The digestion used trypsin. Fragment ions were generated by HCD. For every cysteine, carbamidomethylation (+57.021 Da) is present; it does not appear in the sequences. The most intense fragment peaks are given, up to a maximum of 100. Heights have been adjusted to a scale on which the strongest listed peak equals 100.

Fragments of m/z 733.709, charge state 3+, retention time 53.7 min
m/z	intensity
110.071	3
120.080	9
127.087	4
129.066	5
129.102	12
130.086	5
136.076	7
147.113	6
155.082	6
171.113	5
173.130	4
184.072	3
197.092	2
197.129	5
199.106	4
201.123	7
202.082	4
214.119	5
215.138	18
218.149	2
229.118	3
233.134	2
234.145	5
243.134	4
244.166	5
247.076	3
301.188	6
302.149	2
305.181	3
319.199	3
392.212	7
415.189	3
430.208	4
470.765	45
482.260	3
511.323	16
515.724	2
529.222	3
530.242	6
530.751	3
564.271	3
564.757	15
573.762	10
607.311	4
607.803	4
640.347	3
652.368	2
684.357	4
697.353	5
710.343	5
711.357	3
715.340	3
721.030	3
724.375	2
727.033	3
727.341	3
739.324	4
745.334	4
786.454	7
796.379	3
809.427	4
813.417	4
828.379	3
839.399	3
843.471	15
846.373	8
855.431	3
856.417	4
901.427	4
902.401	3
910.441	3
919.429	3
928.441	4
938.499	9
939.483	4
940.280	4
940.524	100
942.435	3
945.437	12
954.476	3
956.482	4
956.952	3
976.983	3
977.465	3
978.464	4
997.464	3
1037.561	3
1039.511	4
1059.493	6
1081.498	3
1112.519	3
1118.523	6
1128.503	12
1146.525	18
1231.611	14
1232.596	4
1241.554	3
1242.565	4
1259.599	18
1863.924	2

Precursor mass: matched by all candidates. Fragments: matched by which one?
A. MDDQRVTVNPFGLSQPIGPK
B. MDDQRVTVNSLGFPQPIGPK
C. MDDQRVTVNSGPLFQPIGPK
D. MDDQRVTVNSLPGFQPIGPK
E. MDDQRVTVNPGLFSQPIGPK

D, peptide MDDQRVTVNSLPGFQPIGPK.

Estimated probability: 99%
Labelled peaks:
120.080: F immonium
127.087: int PG-28
129.102: y(1)-18
130.086: y(1)-17
147.113: y(1)
155.082: int PG
171.113: int IG
173.130: int VT-28
184.072: int NS-18
201.123: int VT
202.082: int NS
214.119: int VN
244.166: y(2)
247.076: b(2)
301.188: y(3)
302.149: int PGF
430.208: int PGFQ
470.765: y(9)^2
511.323: y(5)
530.242: b(9)^2
564.757: b(10)-18^2
573.762: b(10)^2
640.347: int PGFQPI
745.334: b(6)
786.454: y(7)
828.379: b(7)-18
843.471: y(8)
846.373: b(7)
940.524: y(9)
945.437: b(8)
1059.493: b(9)
1118.523: a(10)
1128.503: b(10)-18
1146.525: b(10)
1231.611: a(11)
1242.565: b(11)-17
1259.599: b(11)